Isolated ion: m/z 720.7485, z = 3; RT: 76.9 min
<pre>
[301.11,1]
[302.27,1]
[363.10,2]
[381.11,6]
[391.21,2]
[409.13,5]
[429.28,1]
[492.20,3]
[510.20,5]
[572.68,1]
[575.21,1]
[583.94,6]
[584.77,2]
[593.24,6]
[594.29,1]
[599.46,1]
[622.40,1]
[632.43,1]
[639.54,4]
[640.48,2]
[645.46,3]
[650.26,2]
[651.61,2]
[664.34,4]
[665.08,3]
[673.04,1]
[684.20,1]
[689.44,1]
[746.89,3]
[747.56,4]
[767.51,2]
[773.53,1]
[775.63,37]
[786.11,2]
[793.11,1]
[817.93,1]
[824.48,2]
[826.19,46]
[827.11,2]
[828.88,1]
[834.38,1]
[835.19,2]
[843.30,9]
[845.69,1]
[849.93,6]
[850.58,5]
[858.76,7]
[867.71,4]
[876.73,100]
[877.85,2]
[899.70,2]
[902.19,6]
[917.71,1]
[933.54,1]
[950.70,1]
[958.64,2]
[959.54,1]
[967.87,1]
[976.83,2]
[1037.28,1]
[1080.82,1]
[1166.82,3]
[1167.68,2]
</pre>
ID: (pyro)-QPSITTGVNIPIITELAKPGK 0.99
Mods: cyclisation to pyroglutamate on the N-terminus
Elemental formula: C98H166N24O30
Theoretical neutral mass: 2159.2202 Da
Bonds covered: 8 of 20
Observed mass: 2159.224 Da
Annotated peaks: b(4)-H2O 391.21, b(4) 409.13, b(5)-H2O 492.20, b(5) 510.20, y(11)++ 583.94, b(6)-H2O 593.24, b(6)-H2O M+1 594.29, y(14)++ 746.89, b(8) 767.51, y(15)++ 775.63, y(16)++ 826.19, y(8) 843.30, y(17)++ 876.73, y(19)++ 976.83, y(11) 1166.82, y(11) M+1 1167.68

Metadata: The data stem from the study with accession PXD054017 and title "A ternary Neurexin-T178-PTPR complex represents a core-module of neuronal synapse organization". The study's record names Mus musculus and Rattus norvegicus. Recorded for this sample: material: brain membrane fraction; treatment: affinity purification with anti-NRX1-3; method: Orbitrap Elite, CID top10. The digest was prepared with trypsin. Fragmentation mode: CID. Fragment m/z values are accurate only to about 0.5.